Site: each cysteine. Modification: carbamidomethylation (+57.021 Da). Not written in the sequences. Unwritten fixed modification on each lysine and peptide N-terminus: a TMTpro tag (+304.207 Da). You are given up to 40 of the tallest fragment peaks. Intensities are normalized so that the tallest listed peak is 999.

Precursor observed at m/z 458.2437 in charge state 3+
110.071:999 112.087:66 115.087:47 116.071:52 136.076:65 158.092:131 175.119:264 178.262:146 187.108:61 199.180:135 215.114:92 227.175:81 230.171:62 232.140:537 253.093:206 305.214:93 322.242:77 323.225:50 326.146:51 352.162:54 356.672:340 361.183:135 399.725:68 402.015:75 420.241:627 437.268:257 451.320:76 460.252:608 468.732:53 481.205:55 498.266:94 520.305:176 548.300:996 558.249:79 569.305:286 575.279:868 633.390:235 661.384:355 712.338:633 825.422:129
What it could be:
* DQIHDVEGR - 99%
PTMs: only the fixed ones | Calculated monoisotopic mass: 1371.7067 Da | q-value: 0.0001 | Protein match: Leucine-rich repeat flightless-interacting protein 2 (Lrrfip2, A0A668KLE1) | Residues: 353-361 | Precursor neutral mass: 1371.709 Da
Annotated peaks: 175.119 is y1 +R | 232.140 is y2 +G | 361.183 is y3 +E | 460.252 is y4 +V | 575.279 is y5 +D | 712.338 is y6 +H | 356.672 is y6++ | 825.422 is y7 +I | 420.241 is b1 +D | 548.300 is b2 +Q | 661.384 is b3 +I | 399.725 is b4++ +H | 158.092 is y1-NH3 | 215.114 is y2-NH3 | 558.249 is y5-NH3 | 468.732 is y8-NH3++ | 520.305 is a2 | 633.390 is a3 | 253.093 is int(HD) | 352.162 is int(HDV) | 481.205 is int(HDVE) | 110.071 is imm(H) | 112.087 is imm(R-NH3) | 305.214 is cleaved tag

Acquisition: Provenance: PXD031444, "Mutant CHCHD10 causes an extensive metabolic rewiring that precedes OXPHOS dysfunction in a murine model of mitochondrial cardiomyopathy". The sample analysed here came from Mus musculus. Experimental condition: material: heart. The enzyme used for digestion was trypsin. Instrument and fragmentation method: Orbitrap Fusion Lumos, HCD.